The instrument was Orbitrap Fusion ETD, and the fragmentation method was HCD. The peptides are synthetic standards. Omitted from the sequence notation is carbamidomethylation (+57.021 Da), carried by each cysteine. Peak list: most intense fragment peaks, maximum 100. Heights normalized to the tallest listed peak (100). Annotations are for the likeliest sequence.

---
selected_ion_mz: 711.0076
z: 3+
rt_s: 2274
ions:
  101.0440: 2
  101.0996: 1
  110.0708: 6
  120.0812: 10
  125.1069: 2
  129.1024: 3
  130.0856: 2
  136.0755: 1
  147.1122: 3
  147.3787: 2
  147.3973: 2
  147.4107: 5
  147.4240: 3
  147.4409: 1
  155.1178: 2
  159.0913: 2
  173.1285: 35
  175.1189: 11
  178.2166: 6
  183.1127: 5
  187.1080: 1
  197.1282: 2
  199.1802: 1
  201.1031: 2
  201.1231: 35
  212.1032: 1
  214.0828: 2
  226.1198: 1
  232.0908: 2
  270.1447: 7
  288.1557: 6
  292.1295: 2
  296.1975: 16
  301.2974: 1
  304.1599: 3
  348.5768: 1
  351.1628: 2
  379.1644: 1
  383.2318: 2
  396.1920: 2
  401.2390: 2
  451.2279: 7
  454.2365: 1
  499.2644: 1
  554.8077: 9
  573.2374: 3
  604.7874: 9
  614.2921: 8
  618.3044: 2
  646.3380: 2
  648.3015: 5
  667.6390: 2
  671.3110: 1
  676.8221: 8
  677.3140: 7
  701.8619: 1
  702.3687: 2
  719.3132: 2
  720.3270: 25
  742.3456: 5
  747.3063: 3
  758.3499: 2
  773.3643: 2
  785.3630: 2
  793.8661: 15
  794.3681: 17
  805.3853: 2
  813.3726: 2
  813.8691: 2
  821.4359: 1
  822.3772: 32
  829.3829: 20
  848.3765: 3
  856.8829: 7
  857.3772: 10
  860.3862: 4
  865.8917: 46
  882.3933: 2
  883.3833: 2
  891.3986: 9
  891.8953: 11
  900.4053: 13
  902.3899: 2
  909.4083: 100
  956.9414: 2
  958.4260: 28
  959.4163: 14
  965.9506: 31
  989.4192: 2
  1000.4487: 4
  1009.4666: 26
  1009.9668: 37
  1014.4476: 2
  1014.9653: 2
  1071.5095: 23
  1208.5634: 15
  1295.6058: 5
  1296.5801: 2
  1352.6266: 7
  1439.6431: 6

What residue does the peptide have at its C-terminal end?
Arginine (R)

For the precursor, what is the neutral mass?
Subtract 1.00728 from the m/z and multiply the result by 3: 2130.001 Da.

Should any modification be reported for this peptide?
No, nothing to report.

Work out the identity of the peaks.
y1 (175.1189), y2 (304.1599), y3 (451.2279), y3++ (226.1198), y4 (614.2921), y5 (742.3456), y6 (829.3829), y7 (958.4260), y8 (1071.5095), y9 (1208.5634), y9++ (604.7874), y10 (1295.6058), y10++ (648.3015), y11 (1352.6266), y11++ (676.8221), y12 (1439.6431), y12++ (720.3270), y13++ (793.8661), y14++ (822.3772), y15++ (865.8917), y16++ (909.4083), y17++ (965.9506), y18++ (1009.4666), b2 (201.1231), b4 (401.2390), y14-H2O++ (813.3726), y14-NH3++ (813.8691), y15-H2O++ (856.8829), y15-NH3++ (857.3772), y16-H2O++ (900.4053), y17-H2O++ (956.9414), y18-H2O++ (1000.4487), b2-H2O (183.1127), b3-H2O (296.1975), b4-H2O (383.2318), a2 (173.1285), int. SSG-H2O (214.0828), int. SSG (232.0908), int. SIS-H2O (270.1447), int. SIS (288.1557), int. QY (292.1295), int. SQY (379.1644), imm(H) (110.0708), imm(F) (120.0812), imm(Y) (136.0755), y11++ isotope (677.3140), y13++ isotope (794.3681), y7 isotope (959.4163), y18++ isotope (1009.9668)

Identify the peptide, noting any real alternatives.
LSISSGFSGSHLESQYFER
Estimated confidence: very strong

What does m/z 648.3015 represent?
The peak at m/z 648.3015 is y10++: the last 10 residues (SHLESQYFER), charge 2+.